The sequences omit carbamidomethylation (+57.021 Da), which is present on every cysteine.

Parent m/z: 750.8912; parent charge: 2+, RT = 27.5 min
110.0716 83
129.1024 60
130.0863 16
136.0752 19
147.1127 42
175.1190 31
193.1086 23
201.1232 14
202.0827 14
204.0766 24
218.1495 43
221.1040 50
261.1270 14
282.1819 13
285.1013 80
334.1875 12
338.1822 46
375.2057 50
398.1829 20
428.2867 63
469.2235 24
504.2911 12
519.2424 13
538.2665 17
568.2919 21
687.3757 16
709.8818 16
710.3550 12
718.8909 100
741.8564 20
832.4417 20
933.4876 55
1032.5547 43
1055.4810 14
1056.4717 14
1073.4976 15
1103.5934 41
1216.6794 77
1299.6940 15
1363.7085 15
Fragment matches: y1 +K at 147.11; y2 +A at 218.15; y4 +PL at 428.29; y8 at 832.44; y9 +T at 933.49; y10 +V at 1032.55; y11 +A at 1103.59; y12 +L at 1216.68; y13 +M[Oxidation] at 1363.71; b2 +HM[Oxidation] at 285.10; b3 +L at 398.18; b4 +A at 469.22; b5 +V at 568.29; b10 at 1073.50; y1-H2O at 129.10; y1-NH3 at 130.09; y2-NH3 at 201.12; b2-CH4SO at 221.10; b3-CH4SO at 334.19; b5-CH4SO at 504.29; b10-H2O at 1055.48; parent-CH4SO^2+ at 718.89; int. M[Oxidation]L at 261.13; int. PLA at 282.18; imm(H) at 110.07
Possible identities: {"HM[Oxidation]LAVTSETSPLAK": "weak, 50%", "HM[Oxidation]IAVTSETSPLAK": "weak, 50%"}
Leucine and isoleucine cannot be told apart here.

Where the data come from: Protein cleavage by trypsin.